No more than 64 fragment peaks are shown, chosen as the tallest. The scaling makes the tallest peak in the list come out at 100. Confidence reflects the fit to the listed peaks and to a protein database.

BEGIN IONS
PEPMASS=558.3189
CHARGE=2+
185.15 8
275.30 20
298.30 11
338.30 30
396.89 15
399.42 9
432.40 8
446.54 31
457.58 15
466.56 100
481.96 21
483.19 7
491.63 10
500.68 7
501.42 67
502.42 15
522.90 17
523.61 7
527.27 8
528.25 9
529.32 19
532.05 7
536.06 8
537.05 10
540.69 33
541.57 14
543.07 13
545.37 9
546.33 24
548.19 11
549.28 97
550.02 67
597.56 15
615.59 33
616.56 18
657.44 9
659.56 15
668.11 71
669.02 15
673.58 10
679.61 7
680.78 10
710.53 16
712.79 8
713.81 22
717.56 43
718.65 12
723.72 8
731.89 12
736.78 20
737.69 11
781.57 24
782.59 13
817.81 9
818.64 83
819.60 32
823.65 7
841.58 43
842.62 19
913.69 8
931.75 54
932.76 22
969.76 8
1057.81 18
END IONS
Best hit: ALLTTDPEKK
Reliability: firm, 99%
Chemical formula: C49H86N12O17
Monoisotopic mass: 1114.6234 Da
Precursor mass error: -0.1 ppm
Share of listed intensity explained: 50%
Backbone bonds with an ion: 7 of 9
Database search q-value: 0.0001
Neutral mass: 1114.623 Da
Assigned peaks:
275.30 → y2 +KK
501.42 → y4 +PE
717.56 → y6 +TD
818.64 → y7 +T
931.75 → y8 +L
466.56 → y8^2
185.15 → b2 +AL
298.30 → b3 +L
399.42 → b4 +T
500.68 → b5 +T
615.59 → b6 +D
841.58 → b8 +PE
969.76 → b9 +K
913.69 → y8-18
597.56 → b6-18
823.65 → b8-18
549.28 → prec-18^2
502.42 → y4 iso1
718.65 → y6 iso1
819.60 → y7 iso1
842.62 → b8 iso1
932.76 → y8 iso1

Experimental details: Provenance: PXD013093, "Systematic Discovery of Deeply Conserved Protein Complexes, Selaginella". Organism: Selaginella moellendorffii. Conditions of this sample: run type: fraction series; material: green tissue; extract: native protein extract, size exclusion chromatography; fraction: SEC fraction 20. Digestion of the proteins employed trypsin. Spectrometer: Orbitrap Fusion Lumos. Expect fragment mass errors of up to 0.5 m/z.